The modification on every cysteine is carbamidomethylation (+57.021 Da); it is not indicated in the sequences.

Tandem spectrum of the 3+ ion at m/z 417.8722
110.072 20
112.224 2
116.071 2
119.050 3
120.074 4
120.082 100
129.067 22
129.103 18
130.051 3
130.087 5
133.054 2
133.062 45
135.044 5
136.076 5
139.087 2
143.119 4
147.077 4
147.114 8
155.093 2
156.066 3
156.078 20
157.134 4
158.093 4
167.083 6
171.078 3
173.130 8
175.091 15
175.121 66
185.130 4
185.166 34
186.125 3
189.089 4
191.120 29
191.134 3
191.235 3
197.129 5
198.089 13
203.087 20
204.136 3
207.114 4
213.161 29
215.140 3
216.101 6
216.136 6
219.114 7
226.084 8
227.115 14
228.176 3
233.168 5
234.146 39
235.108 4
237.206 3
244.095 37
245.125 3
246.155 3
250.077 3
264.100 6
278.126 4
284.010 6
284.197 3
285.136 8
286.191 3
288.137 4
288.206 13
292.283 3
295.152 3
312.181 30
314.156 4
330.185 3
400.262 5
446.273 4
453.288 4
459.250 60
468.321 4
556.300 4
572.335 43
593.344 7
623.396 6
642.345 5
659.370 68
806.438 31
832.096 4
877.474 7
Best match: N(deam)QMAFSLFHR
Reliability: tentative
Other contenders: NQ(deam)MAFSLFHR [speculative]
Source protein: DNA replication ATP-dependent helicase/nuclease DNA2 (DNA2, P51530); Position in protein: 359-368; Species: Homo sapiens
Peak identities (best match): y1 = 175.121, y2 = 312.181, y3 = 459.250, y4 = 572.335, y5 = 659.370, y5^2+ = 330.185, y6 = 806.438, y7 = 877.474, b2 = 244.095, y1-17 = 158.093, y2-17 = 295.152, y5-17 = 642.345, b2-18 = 226.084, a2 = 216.101, MA-28 internal = 175.091, AF-28 internal = 191.120, MA internal = 203.087, FS-28 internal = 207.114, AF internal = 219.114, FS internal = 235.108, FH internal = 285.136, imm(H) = 110.072, imm(F) = 120.082

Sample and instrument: Sampled organism(s): Homo sapiens. The digesting enzyme was trypsin. Fragmentation type: HCD.